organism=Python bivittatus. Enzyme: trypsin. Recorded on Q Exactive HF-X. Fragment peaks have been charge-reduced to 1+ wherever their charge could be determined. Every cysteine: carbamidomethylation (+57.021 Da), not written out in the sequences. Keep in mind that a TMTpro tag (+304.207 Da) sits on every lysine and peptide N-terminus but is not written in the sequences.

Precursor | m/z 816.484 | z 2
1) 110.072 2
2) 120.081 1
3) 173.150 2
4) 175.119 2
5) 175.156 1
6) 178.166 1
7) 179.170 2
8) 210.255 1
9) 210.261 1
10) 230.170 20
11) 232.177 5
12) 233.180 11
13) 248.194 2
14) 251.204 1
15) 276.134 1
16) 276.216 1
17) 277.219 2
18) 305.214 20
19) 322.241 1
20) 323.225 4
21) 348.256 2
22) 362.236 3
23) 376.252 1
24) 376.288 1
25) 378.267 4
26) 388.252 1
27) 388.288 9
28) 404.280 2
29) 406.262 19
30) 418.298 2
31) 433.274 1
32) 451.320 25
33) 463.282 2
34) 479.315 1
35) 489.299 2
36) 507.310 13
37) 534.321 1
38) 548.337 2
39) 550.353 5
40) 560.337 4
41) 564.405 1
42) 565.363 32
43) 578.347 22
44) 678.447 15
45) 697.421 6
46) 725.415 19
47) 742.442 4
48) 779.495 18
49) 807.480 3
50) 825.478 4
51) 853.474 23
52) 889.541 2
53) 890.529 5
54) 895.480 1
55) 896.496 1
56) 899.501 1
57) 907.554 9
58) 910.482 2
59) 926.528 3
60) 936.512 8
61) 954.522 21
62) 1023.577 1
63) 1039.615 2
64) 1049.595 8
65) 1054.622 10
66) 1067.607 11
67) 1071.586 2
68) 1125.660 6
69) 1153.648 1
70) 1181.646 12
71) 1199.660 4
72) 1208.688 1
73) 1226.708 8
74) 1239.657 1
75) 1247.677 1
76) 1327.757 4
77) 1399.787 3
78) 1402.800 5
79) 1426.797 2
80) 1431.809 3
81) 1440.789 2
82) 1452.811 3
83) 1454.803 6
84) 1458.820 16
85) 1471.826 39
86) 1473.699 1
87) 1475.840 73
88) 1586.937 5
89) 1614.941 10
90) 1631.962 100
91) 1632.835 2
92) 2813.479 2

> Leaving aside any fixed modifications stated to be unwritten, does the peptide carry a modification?
No reportable modification.

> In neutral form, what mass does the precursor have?
Result 1630.953 Da; calc: (m/z − 1.00728) × 2.

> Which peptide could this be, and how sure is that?
TTAFQTINK [almost certain]

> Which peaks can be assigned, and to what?
y(1)	451.32
y(2)	565.36
y(3)	678.45
y(4)	779.50
y(5)	907.55
y(6)	1054.62
y(7)	1125.66
y(8)	1226.71
b(1)	406.26
b(2)	507.31
b(3)	578.35
b(4)	725.42
b(5)	853.47
b(6)	954.52
b(7)	1067.61
b(8)	1181.65
y(2)-NH3	548.34
y(5)-H2O	889.54
y(5)-NH3	890.53
y(8)-H2O	1208.69
b(2)-H2O	489.30
b(3)-H2O	560.34
b(6)-H2O	936.51
b(7)-H2O	1049.60
a(1)	378.27
a(2)	479.32
a(3)	550.35
a(4)	697.42
a(5)	825.48
a(6)	926.53
a(7)	1039.62
a(8)	1153.65
precursor-H2O++	807.48
precursor	1631.96
internal-FQ	276.13
imm F	120.08
cleaved tag	305.21

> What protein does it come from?
Monocarboxylate transporter 1 (SLC16A1, A0A9F2QXL6), residues 242 to 250.

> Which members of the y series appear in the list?
y1, y2, y3, y4, y5, y6, y7 and y8.

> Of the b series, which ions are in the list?
b1, b2, b3, b4, b5, b6, b7 and b8.

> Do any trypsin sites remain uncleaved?
Count: 0.